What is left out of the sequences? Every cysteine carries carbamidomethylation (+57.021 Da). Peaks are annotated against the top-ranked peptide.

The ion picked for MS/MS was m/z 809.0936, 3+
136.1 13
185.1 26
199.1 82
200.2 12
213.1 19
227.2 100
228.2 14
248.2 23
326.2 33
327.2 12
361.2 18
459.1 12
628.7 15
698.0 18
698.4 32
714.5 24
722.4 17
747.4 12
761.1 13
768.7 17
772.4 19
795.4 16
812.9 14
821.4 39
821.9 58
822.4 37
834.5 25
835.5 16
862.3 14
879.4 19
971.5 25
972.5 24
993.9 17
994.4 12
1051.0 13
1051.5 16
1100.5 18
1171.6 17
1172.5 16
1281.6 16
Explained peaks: 248.2 y2+; 361.2 y3+; 747.4 y6+; 834.5 y7+; 971.5 y8+; 1171.6 y10+; 722.4 y13++; 821.9 y15++; 879.4 y16++; 993.9 y18++; 1051.0 y19++; 1100.5 y20++; 227.2 b2+; 326.2 b3+; 199.1 a2+; 835.5 y7+ isotope
Call: IIVIDDDPTGSQTVHSCLLLTK (confidence 99%)
Modifications: only the fixed ones
Chemical formula: C105H177N27O36S
Theoretical neutral mass: 2424.2570 Da
Precursor error: +0.8 ppm
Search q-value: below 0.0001
From protein: Type III effector Hrp-dependent outers (Tery_1764, Q114Q0)
Position in protein: 8-29

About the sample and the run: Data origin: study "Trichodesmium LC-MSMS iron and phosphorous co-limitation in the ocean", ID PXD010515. The biological material was derived from Trichodesmium erythraeum IMS101. Recorded for this sample: strain: IMS101. Enzyme: trypsin. The measurements were made on Orbitrap Fusion. Fragment masses are of low resolution, good to about 0.5 m/z.